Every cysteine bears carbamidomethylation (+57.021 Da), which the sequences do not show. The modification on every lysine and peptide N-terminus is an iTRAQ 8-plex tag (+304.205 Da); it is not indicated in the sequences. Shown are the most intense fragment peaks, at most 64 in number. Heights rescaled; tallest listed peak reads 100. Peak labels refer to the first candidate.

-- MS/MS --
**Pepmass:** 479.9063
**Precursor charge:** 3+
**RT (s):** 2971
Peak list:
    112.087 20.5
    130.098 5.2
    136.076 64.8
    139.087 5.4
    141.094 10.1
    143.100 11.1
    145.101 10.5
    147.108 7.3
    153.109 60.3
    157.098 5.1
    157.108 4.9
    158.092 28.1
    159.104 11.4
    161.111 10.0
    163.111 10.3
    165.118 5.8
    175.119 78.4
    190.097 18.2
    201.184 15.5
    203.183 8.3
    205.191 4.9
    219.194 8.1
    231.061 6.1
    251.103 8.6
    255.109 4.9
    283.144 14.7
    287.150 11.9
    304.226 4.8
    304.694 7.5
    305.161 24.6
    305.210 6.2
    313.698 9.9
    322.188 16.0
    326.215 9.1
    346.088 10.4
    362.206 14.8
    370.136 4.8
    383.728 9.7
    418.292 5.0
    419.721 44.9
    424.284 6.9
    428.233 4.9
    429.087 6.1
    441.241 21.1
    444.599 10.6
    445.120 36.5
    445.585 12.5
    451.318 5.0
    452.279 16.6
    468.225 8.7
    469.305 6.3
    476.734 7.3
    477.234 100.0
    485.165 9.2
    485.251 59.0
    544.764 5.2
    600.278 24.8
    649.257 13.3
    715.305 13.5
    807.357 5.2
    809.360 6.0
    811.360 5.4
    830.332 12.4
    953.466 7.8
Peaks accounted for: [(175.119, "y1 +R"), (322.188, "y2 +F"), (485.251, "y3 +Y"), (600.278, "y4 +D"), (715.305, "y5 +D"), (830.332, "y6 +D"), (452.279, "b1 +F"), (304.694, "b2^2+ +R"), (362.206, "b3^2+ +D"), (419.721, "b4^2+ +D"), (953.466, "b5 +D"), (477.234, "b5^2+"), (157.108, "y1-18"), (158.092, "y1-17"), (305.161, "y2-17"), (468.225, "y3-17"), (424.284, "a1"), (231.061, "int. DD"), (346.088, "int. DDD"), (112.087, "R-17 immonium"), (136.076, "Y immonium"), (305.210, "cleaved tag")]
Match: FRDDDYFR
Estimated confidence: 99%
Mods: only the fixed ones | Molecular formula: C58[13C]7H92N17[15N]O19 | Precursor mass error: -1.4 ppm | Matched intensity: 56% | Measured neutral mass: 1436.697 Da

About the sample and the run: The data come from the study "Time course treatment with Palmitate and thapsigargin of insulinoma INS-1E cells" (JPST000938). Source organism: Rattus rattus. Experimental condition: material: INS-1E insulinoma cells; strain: INS-1E. The proteins had been digested by trypsin. Fragmentation by HCD; spectra measured on LTQ Orbitrap Velos.